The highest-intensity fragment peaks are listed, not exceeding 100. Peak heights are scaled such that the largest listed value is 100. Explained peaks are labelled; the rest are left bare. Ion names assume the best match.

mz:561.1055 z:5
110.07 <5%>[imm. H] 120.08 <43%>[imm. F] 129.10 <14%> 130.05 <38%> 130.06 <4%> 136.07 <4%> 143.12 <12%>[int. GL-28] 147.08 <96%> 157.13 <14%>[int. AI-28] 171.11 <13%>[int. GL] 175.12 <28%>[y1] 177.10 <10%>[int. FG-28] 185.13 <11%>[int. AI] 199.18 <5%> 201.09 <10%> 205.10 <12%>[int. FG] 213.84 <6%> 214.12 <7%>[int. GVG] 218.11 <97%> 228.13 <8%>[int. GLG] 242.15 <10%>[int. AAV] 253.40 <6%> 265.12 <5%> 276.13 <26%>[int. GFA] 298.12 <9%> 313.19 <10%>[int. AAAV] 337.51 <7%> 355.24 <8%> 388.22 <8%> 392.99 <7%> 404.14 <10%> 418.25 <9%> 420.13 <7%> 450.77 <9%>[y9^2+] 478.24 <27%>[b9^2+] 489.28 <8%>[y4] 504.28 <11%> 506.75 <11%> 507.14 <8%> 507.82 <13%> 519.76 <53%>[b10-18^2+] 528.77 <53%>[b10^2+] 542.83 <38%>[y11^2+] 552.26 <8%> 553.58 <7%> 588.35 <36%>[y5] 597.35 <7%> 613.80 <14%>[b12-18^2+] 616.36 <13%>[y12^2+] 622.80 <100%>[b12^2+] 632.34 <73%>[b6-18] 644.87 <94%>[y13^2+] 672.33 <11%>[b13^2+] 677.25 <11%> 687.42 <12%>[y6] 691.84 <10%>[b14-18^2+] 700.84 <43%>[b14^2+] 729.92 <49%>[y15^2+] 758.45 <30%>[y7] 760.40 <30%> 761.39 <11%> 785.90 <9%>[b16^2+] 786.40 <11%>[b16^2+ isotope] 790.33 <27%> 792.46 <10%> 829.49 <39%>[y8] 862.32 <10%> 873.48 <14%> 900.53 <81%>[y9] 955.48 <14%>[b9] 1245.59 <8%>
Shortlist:
* HRLDAGTFGTMGVGLGFAIAAAVVAKDR - 99%
PTMs: none; Explained intensity: 66%; Protein match: 2-hydroxyacyl-CoA lyase 1 (HACL1, Q9UJ83); Position in protein: 416-443; Species: Homo sapiens; Residues whose order the peaks leave open: H1-G9, M11-G12, A18-I19, A25-D27

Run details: Origin (species): Homo sapiens. The protein sample was treated with trypsin for digestion. Fragmented using HCD.